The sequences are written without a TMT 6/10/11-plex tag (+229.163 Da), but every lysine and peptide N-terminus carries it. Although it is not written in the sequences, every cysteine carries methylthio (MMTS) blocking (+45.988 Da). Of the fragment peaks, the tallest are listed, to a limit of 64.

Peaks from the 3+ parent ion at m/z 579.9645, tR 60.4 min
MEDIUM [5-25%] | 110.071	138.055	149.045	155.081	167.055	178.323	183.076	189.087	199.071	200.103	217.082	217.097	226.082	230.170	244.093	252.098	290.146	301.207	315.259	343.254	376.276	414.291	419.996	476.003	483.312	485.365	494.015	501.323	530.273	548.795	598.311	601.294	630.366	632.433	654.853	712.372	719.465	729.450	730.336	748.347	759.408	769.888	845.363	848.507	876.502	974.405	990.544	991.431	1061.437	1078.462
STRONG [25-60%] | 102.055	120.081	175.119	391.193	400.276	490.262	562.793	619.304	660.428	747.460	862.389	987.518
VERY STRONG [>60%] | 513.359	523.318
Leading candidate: IGIFSENEEVTDR
Chance of being right: 99%
Modified residues: only the fixed ones | Molecular formula: C72[13C]4H121N18[15N]O27 | Precursor error: -3.9 ppm | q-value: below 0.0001 | From protein: Sarcoplasmic/endoplasmic reticulum calcium ATPase 1 (Atp2a1, Q8R429) | Measured neutral mass: 1736.872 Da
Ions assigned:
- b3, 513.359
- b4, 660.428
- F immonium, 120.081
- b2, 400.276
- y4, 490.262
- y5, 619.304
- y3, 391.193
- b5, 747.460
- y1, 175.119
- y7, 862.389
- E immonium, 102.055
- b6, 876.502
- b5-H2O, 729.450
- a3, 485.365
- y6, 748.347
- whole tag, 230.170
- y2, 290.146
- int. SE, 217.082
- y7-NH3, 845.363
- b1, 343.254
- y9-NH3, 1061.437
- a4, 632.433
- y8-NH3, 974.405
- y5-H2O, 601.294
- int. EN-H2O, 226.082
- b7, 990.544
- int. EN, 244.093
- int. SE-H2O, 199.071
- y9, 1078.462
- a6, 848.507
- y6-H2O, 730.336
- a1, 315.259
- y8, 991.431
- int. SE-CO, 189.087
- a5, 719.465

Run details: Material from Mus musculus was analysed. Recorded for this sample: strain: C57BL/6J; material: quadriceps muscle; extract: TiO2 phosphopeptide enrichment (acetyl-lysine flow-through); sex: female; mixed groups: young, aged, aged + Corylin, pooled reference. Enzymatic digestion was performed using trypsin. The peptides were measured on Orbitrap Fusion Lumos.